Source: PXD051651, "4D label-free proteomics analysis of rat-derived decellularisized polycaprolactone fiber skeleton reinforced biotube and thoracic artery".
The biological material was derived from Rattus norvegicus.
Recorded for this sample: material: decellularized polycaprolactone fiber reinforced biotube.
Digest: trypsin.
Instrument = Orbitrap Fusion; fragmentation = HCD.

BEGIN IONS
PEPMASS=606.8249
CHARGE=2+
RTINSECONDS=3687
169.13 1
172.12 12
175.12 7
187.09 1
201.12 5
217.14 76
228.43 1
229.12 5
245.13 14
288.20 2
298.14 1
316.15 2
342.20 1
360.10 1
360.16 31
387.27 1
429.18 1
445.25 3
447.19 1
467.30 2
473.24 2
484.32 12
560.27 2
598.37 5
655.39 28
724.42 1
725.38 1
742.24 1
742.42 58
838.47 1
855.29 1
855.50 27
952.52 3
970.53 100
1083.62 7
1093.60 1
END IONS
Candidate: M(+15.99)ID(-18.01)LSGNPVLR
Confidence in the match: 25%
Measured neutral mass: 1211.635 Da
Peaks accounted for: 175.12 (y(1) +R) | 288.20 (y(2) +L) | 387.27 (y(3) +V) | 484.32 (y(4) +P) | 598.37 (y(5) +N) | 655.39 (y(6) +G) | 742.42 (y(7) +S) | 855.50 (y(8) +L) | 952.52 (y(9) +D(-18.01)) | 467.30 (y(4)-NH3) | 724.42 (y(7)-H2O) | 298.14 (internal D(-18.01)LS)